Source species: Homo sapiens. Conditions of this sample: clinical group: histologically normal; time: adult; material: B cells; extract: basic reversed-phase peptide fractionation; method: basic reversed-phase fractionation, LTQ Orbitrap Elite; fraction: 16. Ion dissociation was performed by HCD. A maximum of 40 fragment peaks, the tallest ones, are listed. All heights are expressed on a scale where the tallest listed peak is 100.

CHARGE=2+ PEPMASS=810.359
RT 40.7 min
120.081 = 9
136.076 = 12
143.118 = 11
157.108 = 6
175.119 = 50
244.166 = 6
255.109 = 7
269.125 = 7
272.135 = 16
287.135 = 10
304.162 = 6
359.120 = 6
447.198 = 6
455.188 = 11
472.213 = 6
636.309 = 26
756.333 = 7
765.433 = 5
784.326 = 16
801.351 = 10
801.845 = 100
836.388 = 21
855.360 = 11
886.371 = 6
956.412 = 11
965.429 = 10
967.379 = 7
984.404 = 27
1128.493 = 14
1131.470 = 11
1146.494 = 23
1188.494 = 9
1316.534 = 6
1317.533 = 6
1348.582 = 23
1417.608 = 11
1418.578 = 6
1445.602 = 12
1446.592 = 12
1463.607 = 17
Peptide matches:
#1 RDGYYEAEFGQER | 0.99
Formula: C70H98N20O25 | Calculated monoisotopic mass: 1618.7012 Da | Explained intensity: 83% | Taxon: Homo sapiens
Peak annotations: 120.081 is imm F; 136.076 is imm Y; 157.108 is y1-H2O; 175.119 is y1; 255.109 is b2-NH3; 272.135 is b2; 287.135 is y2-NH3; 304.162 is y2; 472.213 is y4-NH3; 636.309 is y5; 756.333 is a6; 784.326 is b6; 801.351 is prec-H2O++; 801.845 is prec-NH3++; 836.388 is y7; 855.360 is b7; 956.412 is a8; 965.429 is y8; 967.379 is b8-NH3; 984.404 is b8; 1128.493 is y9; 1131.470 is b9; 1188.494 is b10; 1348.582 is y11; 1417.608 is a12; 1445.602 is b12; 1446.592 is y12-NH3; 1463.607 is y12